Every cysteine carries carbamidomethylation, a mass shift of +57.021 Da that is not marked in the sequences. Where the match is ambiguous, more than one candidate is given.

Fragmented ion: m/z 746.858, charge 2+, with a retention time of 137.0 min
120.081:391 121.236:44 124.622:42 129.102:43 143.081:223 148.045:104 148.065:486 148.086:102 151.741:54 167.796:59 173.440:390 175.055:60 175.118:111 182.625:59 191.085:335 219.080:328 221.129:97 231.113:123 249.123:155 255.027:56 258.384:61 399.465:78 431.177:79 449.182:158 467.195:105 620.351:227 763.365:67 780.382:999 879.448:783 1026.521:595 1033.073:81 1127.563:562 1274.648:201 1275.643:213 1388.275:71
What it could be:
1. SMFTFVCGQLFR: very strong
Cleavages seen: 7 of 11; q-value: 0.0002; Protein: F-box only protein 30 (Fbxo30, Q8BJL1); Position in protein: 518-529; Protein's organism: Mus musculus
Ions assigned: y6 780.382, y7 879.448, y8 1026.521, y9 1127.563, F immonium 120.081, a2 191.085, b2 219.080, y5 620.351, y10 isotope 1275.643, y10 1274.648, b4-H2O 449.182, FT internal 249.123, FT-H2O internal 231.113, y1 175.118, b4 467.195, FT-CO internal 221.129, y6-NH3 763.365

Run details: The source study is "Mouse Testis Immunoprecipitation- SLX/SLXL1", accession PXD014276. Sample from Mus musculus. Testis lysate IP with SLX/SLXL1 antibody on protein A Dynabeads, on-bead trypsin digestion, C18 desalting, nano LC (C18 50 cm, 180 min gradient), Orbitrap Fusion, data-dependent CID. The sample: material: testis lysate; treatment: SLX/SLXL1 antibody immunoprecipitation. The proteins underwent trypsin digestion. Frag. method: HCD.